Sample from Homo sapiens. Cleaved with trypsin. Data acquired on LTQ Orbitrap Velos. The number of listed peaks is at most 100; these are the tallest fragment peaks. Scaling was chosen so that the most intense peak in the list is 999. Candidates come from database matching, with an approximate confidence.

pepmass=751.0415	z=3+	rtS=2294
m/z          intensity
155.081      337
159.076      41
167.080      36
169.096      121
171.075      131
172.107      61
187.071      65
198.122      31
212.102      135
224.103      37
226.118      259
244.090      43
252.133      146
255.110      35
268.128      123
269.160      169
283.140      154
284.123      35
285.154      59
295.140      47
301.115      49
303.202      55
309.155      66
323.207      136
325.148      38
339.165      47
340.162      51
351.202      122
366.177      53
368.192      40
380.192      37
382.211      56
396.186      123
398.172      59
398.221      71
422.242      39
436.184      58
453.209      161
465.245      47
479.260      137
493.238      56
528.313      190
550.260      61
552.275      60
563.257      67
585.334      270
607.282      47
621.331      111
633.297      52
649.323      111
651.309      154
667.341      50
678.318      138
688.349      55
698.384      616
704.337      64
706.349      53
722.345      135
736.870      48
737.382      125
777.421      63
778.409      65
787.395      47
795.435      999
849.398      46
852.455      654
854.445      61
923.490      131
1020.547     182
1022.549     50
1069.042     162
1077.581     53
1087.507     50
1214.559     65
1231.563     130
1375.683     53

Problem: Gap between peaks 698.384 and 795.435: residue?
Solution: Delta = 97.051; match: proline (P) (residue mass 97.053).

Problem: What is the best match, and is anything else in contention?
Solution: GEGGPPGVAGPPGGSGPAGPP(ox)GPQGVK
Reliability: 90%
Alternative assignments: none close

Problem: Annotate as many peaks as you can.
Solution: 795.435 y8 | 852.455 y9 | 698.384 y7 | 155.081 internal GP | 585.334 y6 | 226.118 internal PQ | 528.313 y5 | 1020.547 y11 | 453.209 internal P(ox)GPQG | 283.140 internal GPQ | 651.309 b8 | 252.133 internal GPP | 479.260 internal PPGVAG | 212.102 internal GGP | 722.345 b9 | 171.075 internal P(ox)G | 923.490 y10 | 1231.563 b16 | 268.128 internal GPP(ox) | 396.186 internal P(ox)GPQ | 351.202 internal PPGV | 169.096 internal PA | 398.221 y8^2+ | 309.155 internal GGPP | 187.071 b2 | 778.409 y8-NH3 | 704.337 b9-H2O | 550.260 internal PP(ox)GPQG | 552.275 internal P(ox)GPQGV | 398.172 b5 | 285.154 internal QGV | 493.238 internal PP(ox)GPQ | 688.349 y16^2+ | 303.202 y3 | 1375.683 y16 | 1077.581 y12 | 633.297 b8-H2O | 340.162 internal GPQG | 1087.507 b14 | 301.115 b4 | 736.870 y17^2+ | 339.165 internal AGPP(ox) | 244.090 b3 | 159.076 a2 | 422.242 internal PPGVA | 325.148 internal GPP(ox)G | 198.122 internal PQ-CO

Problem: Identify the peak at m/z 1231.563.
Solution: The ion observed at m/z 1231.563 is b16. It represents the first 16 residues (GEGGPPGVAGPPGGSG), charge 1+.

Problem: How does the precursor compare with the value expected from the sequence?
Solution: The error is -0.1 ppm, given a calculated m/z of 751.0416.

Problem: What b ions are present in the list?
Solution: b2, b3, b4, b5, b8, b9, b14 and b16.

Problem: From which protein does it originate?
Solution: Collagen alpha-1(III) chain (COL3A1, P02461), residues 834 to 860.